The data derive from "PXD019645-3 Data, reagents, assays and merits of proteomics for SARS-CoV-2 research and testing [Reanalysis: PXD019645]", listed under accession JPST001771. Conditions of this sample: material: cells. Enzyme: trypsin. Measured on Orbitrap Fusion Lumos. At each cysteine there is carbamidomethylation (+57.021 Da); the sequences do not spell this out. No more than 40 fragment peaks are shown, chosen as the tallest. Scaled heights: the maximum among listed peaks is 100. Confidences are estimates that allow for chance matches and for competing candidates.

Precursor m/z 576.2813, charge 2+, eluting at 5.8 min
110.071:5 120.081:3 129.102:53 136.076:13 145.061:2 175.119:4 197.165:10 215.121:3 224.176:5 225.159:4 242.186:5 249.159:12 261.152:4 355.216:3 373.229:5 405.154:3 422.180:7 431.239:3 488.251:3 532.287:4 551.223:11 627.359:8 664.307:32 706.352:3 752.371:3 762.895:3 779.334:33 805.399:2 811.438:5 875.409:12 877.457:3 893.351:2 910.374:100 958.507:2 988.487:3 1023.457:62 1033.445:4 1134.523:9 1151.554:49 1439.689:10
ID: KLMDLECSR (prob. 99%)
Modified residues: only the fixed ones
Calculated monoisotopic mass: 1150.5475 Da
Error: +0.5 ppm
Bond coverage: 7 of 8
Neutral mass: 1150.548 Da
Annotation: {"y7": 910.374, "y8": 1023.457, "parent": 1151.554, "y6": 779.334, "y5": 664.307, "y4": 551.223, "y3": 422.180, "b2": 242.186, "b2-H2O": 224.176, "b3": 373.229, "y1": 175.119, "b2-NH3": 225.159, "b4": 488.251, "b3-H2O": 355.216, "y3-NH3": 405.154, "y7-NH3": 893.351}